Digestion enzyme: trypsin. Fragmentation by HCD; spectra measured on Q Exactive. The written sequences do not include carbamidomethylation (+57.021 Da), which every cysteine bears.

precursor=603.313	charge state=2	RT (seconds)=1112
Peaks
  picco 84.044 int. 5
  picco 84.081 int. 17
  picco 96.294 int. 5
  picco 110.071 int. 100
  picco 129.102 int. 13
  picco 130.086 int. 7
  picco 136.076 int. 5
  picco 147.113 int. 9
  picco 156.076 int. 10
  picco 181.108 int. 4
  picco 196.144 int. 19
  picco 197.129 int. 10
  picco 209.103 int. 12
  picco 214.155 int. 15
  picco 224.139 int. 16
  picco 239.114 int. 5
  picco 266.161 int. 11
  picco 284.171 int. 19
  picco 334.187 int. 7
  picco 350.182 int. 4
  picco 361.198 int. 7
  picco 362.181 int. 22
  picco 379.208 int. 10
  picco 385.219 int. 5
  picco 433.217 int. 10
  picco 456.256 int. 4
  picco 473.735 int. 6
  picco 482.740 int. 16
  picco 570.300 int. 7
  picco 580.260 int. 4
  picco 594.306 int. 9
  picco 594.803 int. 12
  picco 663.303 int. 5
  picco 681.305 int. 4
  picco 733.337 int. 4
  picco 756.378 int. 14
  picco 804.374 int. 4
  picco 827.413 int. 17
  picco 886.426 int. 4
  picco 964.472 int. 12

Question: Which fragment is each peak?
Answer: {"84.044": "imm Q-NH3", "84.081": "imm K-NH3", "110.071": "imm H", "129.102": "y1-H2O", "130.086": "y1-NH3", "147.113": "y1", "181.108": "int. HA-CO", "209.103": "int. HA", "214.155": "a2", "224.139": "b2-H2O", "239.114": "int. TH", "266.161": "y2-H2O", "284.171": "y2", "361.198": "b3-H2O", "362.181": "b3-NH3", "379.208": "b3", "385.219": "y3", "433.217": "b4-NH3", "456.256": "y4", "473.735": "y8-H2O 2+", "482.740": "y8 2+", "570.300": "y5", "594.306": "p-H2O 2+", "594.803": "p-NH3 2+", "733.337": "b6-NH3", "756.378": "y6", "804.374": "b7-NH3", "827.413": "y7", "964.472": "y8"}

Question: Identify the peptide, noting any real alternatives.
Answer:
- QLHAWNATHK	99%

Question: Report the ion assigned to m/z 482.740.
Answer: m/z 482.740 is assigned as y8 2+, that is, the last 8 residues (HAWNATHK), charge 2+.

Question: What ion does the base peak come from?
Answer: m/z 110.071, ion imm H, the immonium ion of histidine.